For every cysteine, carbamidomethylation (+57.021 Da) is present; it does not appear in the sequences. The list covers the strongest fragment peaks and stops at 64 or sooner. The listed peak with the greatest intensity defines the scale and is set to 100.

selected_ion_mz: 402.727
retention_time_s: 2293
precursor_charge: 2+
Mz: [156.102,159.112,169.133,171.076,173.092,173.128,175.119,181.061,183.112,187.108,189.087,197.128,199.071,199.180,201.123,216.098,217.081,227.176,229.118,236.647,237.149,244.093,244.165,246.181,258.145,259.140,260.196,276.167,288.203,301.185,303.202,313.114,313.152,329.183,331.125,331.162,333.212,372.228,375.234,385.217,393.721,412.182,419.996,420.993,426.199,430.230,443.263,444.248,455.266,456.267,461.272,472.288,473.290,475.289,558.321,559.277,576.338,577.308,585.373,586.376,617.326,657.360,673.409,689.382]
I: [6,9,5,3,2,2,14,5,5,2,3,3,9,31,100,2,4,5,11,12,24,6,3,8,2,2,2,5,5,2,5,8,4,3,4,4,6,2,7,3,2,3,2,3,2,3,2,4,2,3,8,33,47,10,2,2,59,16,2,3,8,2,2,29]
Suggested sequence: DITATGVK (0.85)
Formula: C34H61N9O13
Monoisotopic mass: 803.4389 Da
Matched intensity: 35%
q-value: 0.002
From protein: DUF505 domain-containing protein (aq_752, O66955)
What each peak is: y2 (246.18) | y3 (303.20) | y5 (475.29) | y6 (576.34) | b2 (229.12) | b6 (559.28) | y6-H2O (558.32) | a2 (201.12) | p-H2O(2+) (393.72) | internal TGV (258.15) | internal ATGV (329.18) | internal TATG (331.16)

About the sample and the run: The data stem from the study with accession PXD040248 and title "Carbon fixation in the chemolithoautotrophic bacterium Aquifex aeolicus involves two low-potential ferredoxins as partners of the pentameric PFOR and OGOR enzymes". Source organism: Aquifex aeolicus. Experimental condition: strain: VF5; material: cells; medium: SME mineral medium with thiosulfate under H2/CO2; time: late exponential phase; extract: total protein extract (5% SDS), S-Trap digestion. Digestion of the proteins employed trypsin. How were the spectra acquired? On Q Exactive, using HCD.